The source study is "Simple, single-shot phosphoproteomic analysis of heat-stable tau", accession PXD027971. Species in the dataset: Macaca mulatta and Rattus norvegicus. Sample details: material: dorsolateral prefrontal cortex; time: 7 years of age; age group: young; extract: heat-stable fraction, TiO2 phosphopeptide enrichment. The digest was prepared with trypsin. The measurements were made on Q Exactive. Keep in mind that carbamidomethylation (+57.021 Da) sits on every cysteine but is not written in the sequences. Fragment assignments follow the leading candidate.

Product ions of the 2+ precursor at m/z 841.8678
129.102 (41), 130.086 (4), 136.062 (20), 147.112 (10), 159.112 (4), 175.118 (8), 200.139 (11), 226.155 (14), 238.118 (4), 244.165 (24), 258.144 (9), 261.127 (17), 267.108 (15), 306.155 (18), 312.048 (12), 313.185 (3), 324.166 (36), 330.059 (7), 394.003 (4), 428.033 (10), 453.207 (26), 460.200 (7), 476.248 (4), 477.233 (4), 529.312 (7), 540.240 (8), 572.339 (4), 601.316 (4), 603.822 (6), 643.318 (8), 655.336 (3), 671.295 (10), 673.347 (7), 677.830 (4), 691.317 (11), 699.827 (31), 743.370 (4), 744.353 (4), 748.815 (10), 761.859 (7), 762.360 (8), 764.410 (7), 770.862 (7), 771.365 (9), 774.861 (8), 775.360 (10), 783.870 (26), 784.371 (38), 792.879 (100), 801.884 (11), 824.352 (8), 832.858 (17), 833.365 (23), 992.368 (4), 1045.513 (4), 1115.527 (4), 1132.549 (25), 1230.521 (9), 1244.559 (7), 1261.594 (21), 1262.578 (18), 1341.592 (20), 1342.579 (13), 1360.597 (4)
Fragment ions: 147.112 is y1 | 244.165 is y2 | 1230.521 is y10 | 748.815 is y12 2+ | 324.166 is b3 | 453.207 is b4 | 540.240 is b5 | 129.102 is y1-H2O | 130.086 is y1-NH3 | 226.155 is y2-H2O | 313.185 is y3-H3PO4 | 476.248 is y4-H3PO4 | 1045.513 is y9-H3PO4 | 1132.549 is y10-H3PO4 | 1261.594 is y11-H3PO4 | 699.827 is y12-H3PO4 2+ | 306.155 is b3-H2O | 1341.592 is b12-H3PO4 | 671.295 is b12-H3PO4 2+ | 159.112 is a2 | 792.879 is precursor-H3PO4 2+ | 832.858 is precursor-H2O 2+ | 267.108 is internal HE | 833.365 is precursor-H2O 2+ M+1
Peptide: SVHESGQNNRYS[+79.9663]PK, near certain, 98%
Mods: phosphorylation on S12 | Precursor error: +0.1 ppm | Intensity explained: 57% | Bond coverage: 6 of 13 | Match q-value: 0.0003 | Observed mass: 1681.721 Da